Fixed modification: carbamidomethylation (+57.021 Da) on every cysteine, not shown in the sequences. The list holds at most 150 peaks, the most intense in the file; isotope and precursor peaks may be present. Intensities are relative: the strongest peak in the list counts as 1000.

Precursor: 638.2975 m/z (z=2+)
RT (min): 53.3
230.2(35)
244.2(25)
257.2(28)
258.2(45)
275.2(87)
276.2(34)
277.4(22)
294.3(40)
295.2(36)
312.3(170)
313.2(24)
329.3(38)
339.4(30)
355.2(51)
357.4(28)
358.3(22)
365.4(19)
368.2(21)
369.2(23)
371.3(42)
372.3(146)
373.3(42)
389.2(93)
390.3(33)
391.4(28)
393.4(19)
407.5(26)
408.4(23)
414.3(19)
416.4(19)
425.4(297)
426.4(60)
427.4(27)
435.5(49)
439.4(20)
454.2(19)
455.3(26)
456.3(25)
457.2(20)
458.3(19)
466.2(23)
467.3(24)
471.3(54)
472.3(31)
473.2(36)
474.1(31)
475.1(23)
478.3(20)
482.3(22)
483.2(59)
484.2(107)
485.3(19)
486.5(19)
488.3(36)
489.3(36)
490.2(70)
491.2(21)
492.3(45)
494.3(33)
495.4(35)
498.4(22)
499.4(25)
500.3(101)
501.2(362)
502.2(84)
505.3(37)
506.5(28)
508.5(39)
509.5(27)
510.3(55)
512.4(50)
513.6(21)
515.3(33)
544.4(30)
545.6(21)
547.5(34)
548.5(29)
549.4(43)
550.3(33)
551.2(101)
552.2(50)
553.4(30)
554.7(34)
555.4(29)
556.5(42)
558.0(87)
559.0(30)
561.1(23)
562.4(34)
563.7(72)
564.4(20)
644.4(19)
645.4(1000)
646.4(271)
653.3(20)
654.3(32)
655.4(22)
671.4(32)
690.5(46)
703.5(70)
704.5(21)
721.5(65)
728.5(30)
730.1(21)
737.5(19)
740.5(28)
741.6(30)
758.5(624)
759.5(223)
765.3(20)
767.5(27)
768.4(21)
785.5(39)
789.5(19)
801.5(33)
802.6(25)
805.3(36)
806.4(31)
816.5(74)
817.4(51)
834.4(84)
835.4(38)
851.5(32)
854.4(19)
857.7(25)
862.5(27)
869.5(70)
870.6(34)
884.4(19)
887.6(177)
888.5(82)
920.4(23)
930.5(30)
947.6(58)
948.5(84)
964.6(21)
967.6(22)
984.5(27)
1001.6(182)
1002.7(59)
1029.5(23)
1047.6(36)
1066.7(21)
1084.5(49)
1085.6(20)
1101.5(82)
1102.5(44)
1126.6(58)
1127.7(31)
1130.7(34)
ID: CNNEIGYLHR (0.99)
Modifications: only the fixed ones
Mass error: -1.7 ppm
Share of listed intensity explained: 54%
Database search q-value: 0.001
From protein: NADH-quinone oxidoreductase subunit C/D (nuoC, Q6MIR5)
Location: 206-215
Species: Bdellovibrio bacteriovorus
Stretches of unproven order: C1-N2, G6-Y7
Fragment assignments:
- y5, 645.4
- y6, 758.5
- b4-NH3 or y8 2+, 501.2
- y3, 425.4
- y5 isotope, 646.4
- y6 isotope, 759.5
- y8, 1001.6
- y7, 887.6
- y2, 312.3
- b3-NH3, 372.3
- b9 2+, 551.2
- b4-H2O, 500.3
- b3, 389.2
- b2, 275.2
- b7-NH3, 834.4
- y7 isotope, 888.5
- b9, 1101.5
- y7-H2O, 869.5
- a4, 490.2
- y3 isotope, 426.4
- y8 isotope, 1002.7
- b9-NH3, 1084.5
- b2-NH3, 258.2
- b9 isotope, 1102.5
- b3-NH3 isotope, 373.3
- y2-H2O, 294.3
- b7-NH3 isotope, 835.4
- b3 isotope, 390.3
- b2-H2O, 257.2
- b9-NH3 isotope, 1085.6

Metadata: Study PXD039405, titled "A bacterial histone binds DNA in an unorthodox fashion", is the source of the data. Experimental condition: organism: Bdellovibrio bacteriovorus; material: cells; extract: sucrose gradient top fraction (soluble cytosolic proteins); method: LTQ Orbitrap Velos, CID, 120 min stepped gradient. Cleaved with trypsin. Dissociation method: CID. Fragment m/z values are accurate only to about 0.5.